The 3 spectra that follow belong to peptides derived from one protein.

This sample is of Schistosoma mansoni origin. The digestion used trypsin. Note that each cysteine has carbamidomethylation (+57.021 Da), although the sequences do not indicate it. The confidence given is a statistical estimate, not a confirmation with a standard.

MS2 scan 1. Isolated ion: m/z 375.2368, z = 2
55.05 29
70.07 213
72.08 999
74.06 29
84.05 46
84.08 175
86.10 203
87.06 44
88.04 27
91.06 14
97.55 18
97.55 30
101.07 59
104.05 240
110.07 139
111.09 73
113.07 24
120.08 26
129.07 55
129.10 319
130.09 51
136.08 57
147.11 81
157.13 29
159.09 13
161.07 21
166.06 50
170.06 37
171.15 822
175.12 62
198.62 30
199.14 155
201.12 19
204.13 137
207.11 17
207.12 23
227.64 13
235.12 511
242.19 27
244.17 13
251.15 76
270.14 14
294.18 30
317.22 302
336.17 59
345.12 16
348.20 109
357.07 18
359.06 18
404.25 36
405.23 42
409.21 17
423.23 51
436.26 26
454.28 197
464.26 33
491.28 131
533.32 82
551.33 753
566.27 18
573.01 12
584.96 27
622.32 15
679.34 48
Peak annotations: y1 +K 147.11 | y2 +G 204.13 | y3 +L 317.22 | y4 +H 454.28 | y4++ 227.64 | y5 +P 551.33 | b2 +VV 199.14 | y1-H2O 129.10 | y1-NH3 130.09 | y4-H2O 436.26 | a2 171.15 | int PH-CO 207.12 | int PH 235.12 | int HL 251.15 | int PHL 348.20 | int PHLG 405.23 | imm. P 70.07 | imm. V 72.08 | imm. K-NH3 84.08 | imm. L/I 86.10 | imm. H 110.07
Top candidate: VVPHLGK (very high)
Further peaks fit a co-eluting peptide: AGMSSLKG (2+), giving b2 129.07 | y4 404.25 | y5 491.28 | y6 622.32 | y7 679.34

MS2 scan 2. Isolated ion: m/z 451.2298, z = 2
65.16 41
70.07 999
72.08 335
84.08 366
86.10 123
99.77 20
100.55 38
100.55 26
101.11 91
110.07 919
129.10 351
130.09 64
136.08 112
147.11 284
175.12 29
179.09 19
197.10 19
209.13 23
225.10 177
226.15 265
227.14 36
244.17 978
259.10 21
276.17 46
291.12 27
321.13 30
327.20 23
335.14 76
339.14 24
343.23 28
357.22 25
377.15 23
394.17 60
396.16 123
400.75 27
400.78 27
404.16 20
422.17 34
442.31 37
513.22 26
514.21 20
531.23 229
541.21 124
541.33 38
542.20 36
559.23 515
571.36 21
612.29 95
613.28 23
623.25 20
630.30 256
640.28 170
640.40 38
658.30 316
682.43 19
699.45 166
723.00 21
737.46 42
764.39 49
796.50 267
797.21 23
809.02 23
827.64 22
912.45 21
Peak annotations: y1 +K 147.11 | y2 +P 244.17 | y3 +V 343.23 | y7 764.39 | b2 +HS 225.10 | b3 +N 339.14 | b4 +G 396.16 | b5 +Y 559.23 | b6 +V 658.30 | y1-H2O 129.10 | y1-NH3 130.09 | y2-H2O 226.15 | y2-NH3 227.14 | b3-H2O 321.13 | b5-H2O 541.21 | b5-NH3 542.20 | b6-H2O 640.28 | a2 197.10 | a5 531.23 | a6 630.30 | int SNG 259.10 | int NGY 335.14 | int SNGY 422.17 | imm. P 70.07 | imm. V 72.08 | imm. K-NH3 84.08 | imm. K 101.11 | imm. H 110.07 | imm. Y 136.08
Top candidate: HSNGYVPK (very high)

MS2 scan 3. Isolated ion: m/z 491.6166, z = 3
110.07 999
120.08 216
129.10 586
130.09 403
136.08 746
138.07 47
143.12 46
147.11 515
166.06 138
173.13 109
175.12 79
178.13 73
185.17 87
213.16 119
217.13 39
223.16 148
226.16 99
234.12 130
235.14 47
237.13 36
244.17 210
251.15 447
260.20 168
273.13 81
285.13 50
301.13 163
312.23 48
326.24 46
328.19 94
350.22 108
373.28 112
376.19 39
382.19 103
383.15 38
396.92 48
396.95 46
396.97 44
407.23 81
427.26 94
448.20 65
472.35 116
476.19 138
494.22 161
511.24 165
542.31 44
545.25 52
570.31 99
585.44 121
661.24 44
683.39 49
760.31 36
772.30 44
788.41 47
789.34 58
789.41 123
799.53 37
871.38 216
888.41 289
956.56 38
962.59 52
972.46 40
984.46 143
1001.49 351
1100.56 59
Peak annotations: y1 +K 147.11 | y2 +I 260.20 | y3 +L 373.28 | y4 +V 472.35 | y5 +L 585.44 | y7 +DV 799.53 | y8 +Y 962.59 | b4 511.24 | b6 +YD 789.34 | b7 +V 888.41 | b8 +L 1001.49 | b9 +V 1100.56 | y1-H2O 129.10 | y1-NH3 130.09 | b4-NH3 494.22 | b6-NH3 772.30 | b7-NH3 871.38 | b8-NH3 984.46 | int VL-CO 185.17 | int VL 213.16 | int HY-CO 273.13 | int HY 301.13 | int VLV 312.23 | int LVL 326.24 | int DVL 328.19 | int MNH 383.15 | int DVLV 427.26 | imm. H 110.07 | imm. Y 136.08
Top candidate: KMNHYDVLVLIK (very high)
Further peaks fit a co-eluting peptide: LHVYGLPFHYPK (3+), giving y2 244.17 | b2 251.15 | b3 350.22 | y3 407.23 | b5 570.31 | b6 683.39 | y6 788.41

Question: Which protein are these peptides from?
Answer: DUF3421 domain-containing protein (G4V7P2).

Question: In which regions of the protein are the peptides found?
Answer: VVPHLGK (49-55), HSNGYVPK (91-98), KMNHYDVLVLIK (145-156).

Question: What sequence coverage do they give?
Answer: covered=27; length=156 residues; coverage=17%